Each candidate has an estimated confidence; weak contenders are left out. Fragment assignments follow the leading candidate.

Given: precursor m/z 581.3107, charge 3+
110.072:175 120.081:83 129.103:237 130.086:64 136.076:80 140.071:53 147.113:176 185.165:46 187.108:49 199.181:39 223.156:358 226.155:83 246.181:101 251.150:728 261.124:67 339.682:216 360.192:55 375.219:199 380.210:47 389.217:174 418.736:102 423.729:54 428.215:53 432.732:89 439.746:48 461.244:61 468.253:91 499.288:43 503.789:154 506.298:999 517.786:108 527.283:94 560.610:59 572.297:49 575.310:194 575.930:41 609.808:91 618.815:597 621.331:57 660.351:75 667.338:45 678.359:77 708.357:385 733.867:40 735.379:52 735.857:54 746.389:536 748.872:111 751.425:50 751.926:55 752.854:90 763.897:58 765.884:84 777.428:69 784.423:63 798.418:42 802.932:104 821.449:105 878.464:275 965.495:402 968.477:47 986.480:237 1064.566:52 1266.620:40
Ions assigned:
147.113,y1 +K
246.181,y2 +V
506.298,y4 +PY
621.331,y5 +D
708.357,y6 +S
821.449,y7 +L
878.464,y8 +G
965.495,y9 +S
1064.566,y10 +V
1266.620,y12 +SD
746.389,y14^2 +PK
802.932,y15^2 +L
251.150,b2 +HL
678.359,b6
339.682,b6^2
777.428,b7 +V
389.217,b7^2
432.732,b8^2 +S
461.244,b9^2 +G
517.786,b10^2 +L
618.815,b12^2 +SD
667.338,b13^2 +P
748.872,b14^2 +Y
129.103,y1-H2O
130.086,y1-NH3
660.351,b6-H2O
380.210,b7-H2O^2
423.729,b8-H2O^2
609.808,b12-H2O^2
223.156,a2
575.310,parent-H2O^3
187.108,internal VS
226.155,internal PK
261.124,internal PY
360.192,internal PYV
428.215,internal PKSD
527.283,internal PKSDV
110.072,immonium H
136.076,immonium Y
Peptide matches:
  HLPKSDVSGLSDPYVK | 0.99
Formula: C78H124N20O25
Monoisotopic mass: 1740.9046 Da
Precursor error: +3.2 ppm
Observed mass: 1740.910 Da
Residues the ladder does not order: P3-K4, S5-D6

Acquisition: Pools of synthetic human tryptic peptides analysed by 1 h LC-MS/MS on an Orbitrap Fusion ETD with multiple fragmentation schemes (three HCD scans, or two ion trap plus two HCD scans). The sample: run type: standard. These are HCD spectra. Material: synthetic peptides.